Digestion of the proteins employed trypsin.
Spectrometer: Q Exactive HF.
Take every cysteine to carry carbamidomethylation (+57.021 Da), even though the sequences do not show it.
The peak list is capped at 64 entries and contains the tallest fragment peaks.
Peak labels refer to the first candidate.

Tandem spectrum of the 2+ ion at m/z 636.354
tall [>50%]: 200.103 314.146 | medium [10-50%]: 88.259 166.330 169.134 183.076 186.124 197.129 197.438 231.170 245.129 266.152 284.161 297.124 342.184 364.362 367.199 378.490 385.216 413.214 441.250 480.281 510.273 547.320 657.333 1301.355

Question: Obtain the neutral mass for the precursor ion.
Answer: The m/z less the proton mass (1.00728), all multiplied by 2, is 1270.693 Da.

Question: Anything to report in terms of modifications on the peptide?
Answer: Modifications to report: none.

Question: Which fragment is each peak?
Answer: y2 (231.17), b2 (200.10), b3 (314.15), b4 (413.21), b5 (510.27), b6 (657.33), b2-NH3 (183.08), internal VP-CO (169.13), internal VP (197.13), internal PF (245.13), internal PVS-H2O (266.15), internal PVS (284.16), internal PFP (342.18), internal VPFP (441.25)

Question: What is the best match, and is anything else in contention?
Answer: {"AQNVPFPVSTLV": "near certain, 99%"}

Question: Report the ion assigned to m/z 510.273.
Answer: At m/z 510.273: b5, corresponding to the first 5 residues (AQNVP), charge 1+.